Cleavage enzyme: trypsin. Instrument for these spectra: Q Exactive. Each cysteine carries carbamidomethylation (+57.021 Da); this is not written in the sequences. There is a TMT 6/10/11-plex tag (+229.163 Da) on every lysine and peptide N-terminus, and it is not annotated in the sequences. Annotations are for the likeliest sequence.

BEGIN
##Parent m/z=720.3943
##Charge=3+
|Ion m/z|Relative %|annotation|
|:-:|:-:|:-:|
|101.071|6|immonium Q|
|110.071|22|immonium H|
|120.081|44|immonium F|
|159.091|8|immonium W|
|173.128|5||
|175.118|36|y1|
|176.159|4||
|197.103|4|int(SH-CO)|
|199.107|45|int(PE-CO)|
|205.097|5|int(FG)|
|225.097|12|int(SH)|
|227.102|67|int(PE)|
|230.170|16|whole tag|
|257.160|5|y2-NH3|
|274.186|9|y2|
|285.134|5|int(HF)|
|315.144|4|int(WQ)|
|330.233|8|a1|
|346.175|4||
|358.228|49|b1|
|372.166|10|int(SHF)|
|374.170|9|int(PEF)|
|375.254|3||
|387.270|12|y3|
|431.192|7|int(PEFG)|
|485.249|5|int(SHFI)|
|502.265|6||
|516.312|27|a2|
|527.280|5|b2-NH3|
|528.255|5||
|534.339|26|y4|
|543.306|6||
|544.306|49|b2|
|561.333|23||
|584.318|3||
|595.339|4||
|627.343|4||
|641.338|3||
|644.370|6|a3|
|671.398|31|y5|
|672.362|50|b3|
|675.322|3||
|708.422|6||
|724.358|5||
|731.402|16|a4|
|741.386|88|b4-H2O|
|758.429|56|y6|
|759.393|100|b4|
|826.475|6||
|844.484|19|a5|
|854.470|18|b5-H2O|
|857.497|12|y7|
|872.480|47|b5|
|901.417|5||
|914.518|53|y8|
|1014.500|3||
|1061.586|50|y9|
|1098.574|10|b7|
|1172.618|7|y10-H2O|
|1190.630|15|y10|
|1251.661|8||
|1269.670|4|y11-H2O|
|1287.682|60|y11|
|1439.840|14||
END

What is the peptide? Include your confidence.
QWQSLPEFGVSHFIVR
Probability correct: 0.99

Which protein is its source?
FERM domain-containing protein (NEMVEDRAFT_v1g212713, A7SIB3), residues 519 to 534.